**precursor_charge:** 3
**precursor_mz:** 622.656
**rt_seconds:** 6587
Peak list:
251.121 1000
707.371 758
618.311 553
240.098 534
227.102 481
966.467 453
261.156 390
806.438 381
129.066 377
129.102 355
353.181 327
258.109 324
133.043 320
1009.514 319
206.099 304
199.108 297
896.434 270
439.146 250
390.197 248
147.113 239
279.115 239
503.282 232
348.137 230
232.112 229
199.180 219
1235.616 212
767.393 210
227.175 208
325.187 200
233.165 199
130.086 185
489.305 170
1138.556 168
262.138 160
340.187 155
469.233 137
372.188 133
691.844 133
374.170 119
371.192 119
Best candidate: EQIIFPEIEYDKVDK (prob. 0.99)
Formula: C86H132N18O28; Theoretical neutral mass: 1864.9458 Da; Share of listed intensity explained: 40%; Cleavages seen: 11 of 14; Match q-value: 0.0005; Observed mass: 1864.946 Da; Order not fixed by the main ion series: E1-Q2, Y10-D11, K12-V13
Peak assignments:
129.10 → y1-H2O
130.09 → y1-NH3
147.11 → y1
240.10 → b2-H2O
258.11 → b2
262.14 → y2
340.19 → int(PEI)
353.18 → b3-H2O
371.19 → b3
374.17 → int(FPE)
469.23 → int(PEIE)
489.31 → y4
618.31 → y10++
691.84 → y11++
767.39 → y6
896.43 → y7
1009.51 → y8
1138.56 → y9
1235.62 → y10

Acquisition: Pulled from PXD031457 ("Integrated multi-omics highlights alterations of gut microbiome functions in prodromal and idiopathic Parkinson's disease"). Cleavage enzyme: trypsin. Instrument of acquisition: Q Exactive HF.